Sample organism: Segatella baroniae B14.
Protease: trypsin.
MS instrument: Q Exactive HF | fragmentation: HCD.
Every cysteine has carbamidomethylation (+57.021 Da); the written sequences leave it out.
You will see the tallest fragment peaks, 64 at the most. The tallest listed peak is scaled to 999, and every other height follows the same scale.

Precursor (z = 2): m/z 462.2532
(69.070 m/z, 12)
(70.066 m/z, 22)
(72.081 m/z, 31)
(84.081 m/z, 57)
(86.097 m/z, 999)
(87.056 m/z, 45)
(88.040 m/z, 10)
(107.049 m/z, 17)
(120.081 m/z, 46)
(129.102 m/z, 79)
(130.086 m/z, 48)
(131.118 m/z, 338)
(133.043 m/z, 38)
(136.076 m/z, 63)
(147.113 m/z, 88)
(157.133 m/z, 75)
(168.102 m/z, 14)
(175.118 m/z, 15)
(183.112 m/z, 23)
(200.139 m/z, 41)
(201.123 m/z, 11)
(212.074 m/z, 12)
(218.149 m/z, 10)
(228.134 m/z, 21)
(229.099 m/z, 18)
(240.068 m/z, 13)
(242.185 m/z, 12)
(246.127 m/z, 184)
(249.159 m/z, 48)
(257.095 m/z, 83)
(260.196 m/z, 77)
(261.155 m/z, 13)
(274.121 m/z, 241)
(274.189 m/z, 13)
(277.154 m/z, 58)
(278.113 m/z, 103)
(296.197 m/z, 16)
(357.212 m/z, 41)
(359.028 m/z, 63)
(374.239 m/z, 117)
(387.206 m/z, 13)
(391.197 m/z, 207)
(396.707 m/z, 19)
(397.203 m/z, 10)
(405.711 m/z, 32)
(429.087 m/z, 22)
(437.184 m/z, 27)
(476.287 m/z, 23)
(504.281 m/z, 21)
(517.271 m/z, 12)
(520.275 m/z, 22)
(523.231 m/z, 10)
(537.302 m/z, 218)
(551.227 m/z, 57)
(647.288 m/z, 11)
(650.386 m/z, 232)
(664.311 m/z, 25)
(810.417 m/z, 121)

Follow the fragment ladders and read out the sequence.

With m/z 462.2532 and charge 2+, the precursor has a neutral mass of 922.492 Da.

y series read C-terminus first; origin at water plus a proton (19.018):
y1 147.113: +128.095 = K
y2 260.196: +113.083 = L/I
y3 374.239: +114.043 = N
y4 537.302: +163.063 = Y
y5 650.386: +113.084 = L/I
y6 810.417: +160.031 = C(+57.02)
Going from the last y ion to the whole peptide (MH+): 113.08 = L/I

The b series goes from the N-terminus, and its starting value is a proton (1.007):
b2 274.121: +273.114 = a gap (could be C(+57.02) + L/I, or S + W, in either order)
b3 387.206: +113.085 = L/I
b5 664.311: +277.105 = a gap (could be N + Y, in either order)
Taking water and the last b ion from MH+ leaves 241.18 = a gap (could be K + L/I, in either order)

The matching sequence is LCIYNIK, which has a calculated mass of 922.495 Da. Caveat: nothing in these steps tells L from I.

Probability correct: 99%
Labelled peaks:
y1 +K	147.113
y2 +I	260.196
y3 +N	374.239
y4 +Y	537.302
y5 +I	650.386
y6 +C	810.417
y6++	405.711
b2 +LC	274.121
b3 +I	387.206
b5 +YN	664.311
y1-H2O	129.102
y1-NH3	130.086
y2-H2O	242.185
y3-NH3	357.212
y4-NH3	520.275
y6-NH3++	397.203
b5-NH3	647.288
a2	246.127
NI-CO internal	200.139
NI internal	228.134
IY-CO internal	249.159
IY internal	277.154
YN internal	278.113
IYN internal	391.197
CIY internal	437.184
IYNI internal	504.281
CIYN internal	551.227
imm K-NH3	84.081
imm L/I	86.097
imm N	87.056
imm C(cam)	133.043
imm Y	136.076